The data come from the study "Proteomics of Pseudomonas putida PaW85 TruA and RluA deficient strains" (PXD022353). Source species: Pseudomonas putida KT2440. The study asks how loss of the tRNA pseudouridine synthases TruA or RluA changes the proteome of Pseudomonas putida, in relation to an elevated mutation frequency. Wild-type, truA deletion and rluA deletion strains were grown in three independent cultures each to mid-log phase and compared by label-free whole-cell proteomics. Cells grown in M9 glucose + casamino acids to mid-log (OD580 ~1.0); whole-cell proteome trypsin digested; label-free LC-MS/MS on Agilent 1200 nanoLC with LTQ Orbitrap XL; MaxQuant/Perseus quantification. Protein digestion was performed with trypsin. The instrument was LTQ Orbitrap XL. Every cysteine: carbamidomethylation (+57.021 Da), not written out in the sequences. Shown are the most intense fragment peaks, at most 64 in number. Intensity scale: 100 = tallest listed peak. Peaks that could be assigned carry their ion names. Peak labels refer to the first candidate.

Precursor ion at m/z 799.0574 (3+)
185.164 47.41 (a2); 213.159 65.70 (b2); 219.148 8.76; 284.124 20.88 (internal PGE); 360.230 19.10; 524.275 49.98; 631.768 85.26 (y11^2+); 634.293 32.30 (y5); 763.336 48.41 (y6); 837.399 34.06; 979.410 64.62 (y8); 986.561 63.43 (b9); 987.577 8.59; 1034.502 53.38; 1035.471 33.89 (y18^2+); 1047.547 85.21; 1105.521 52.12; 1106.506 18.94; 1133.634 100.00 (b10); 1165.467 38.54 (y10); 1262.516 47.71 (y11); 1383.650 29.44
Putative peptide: LVIHPPLTDFPGESEEADCLR 0.90
Formula: C105H163N27O35S
Monoisotopic mass: 2394.1526 Da
Cleavages seen: 8 of 20
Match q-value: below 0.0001
Protein: Lipid A biosynthesis acyltransferase (htrB, Q88M40)
Residues: 252-272
Protein's organism: Pseudomonas putida
Order not fixed by the main ion series: L1-V2, H4-D9, G12-E13, S14-E15, A17-R21